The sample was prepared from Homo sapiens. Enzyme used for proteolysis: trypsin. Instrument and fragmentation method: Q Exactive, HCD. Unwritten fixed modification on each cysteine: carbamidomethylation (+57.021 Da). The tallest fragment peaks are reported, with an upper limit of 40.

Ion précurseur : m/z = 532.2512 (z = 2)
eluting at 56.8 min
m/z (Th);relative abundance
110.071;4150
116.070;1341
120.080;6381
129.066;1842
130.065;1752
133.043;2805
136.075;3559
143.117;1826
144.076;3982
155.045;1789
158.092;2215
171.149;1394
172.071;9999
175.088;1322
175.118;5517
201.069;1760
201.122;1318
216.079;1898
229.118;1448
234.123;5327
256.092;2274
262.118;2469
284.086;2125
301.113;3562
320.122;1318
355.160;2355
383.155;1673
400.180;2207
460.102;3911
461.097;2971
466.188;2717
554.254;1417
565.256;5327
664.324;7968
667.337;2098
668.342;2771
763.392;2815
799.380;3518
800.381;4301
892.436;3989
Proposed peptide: [Carbamyl]-QEVVVCMR
Confidence: 80%
Also possible: none found
Annotation:
mz,ion
175.118,y1
466.188,y3
565.256,y4
664.324,y5
763.392,y6
892.436,y7
172.071,b1
301.113,b2
400.180,b3
158.092,y1-NH3
284.086,b2-NH3
383.155,b3-NH3
144.076,a1
201.122,internal-EV-CO
229.118,internal-EV
133.043,immonium C(cam)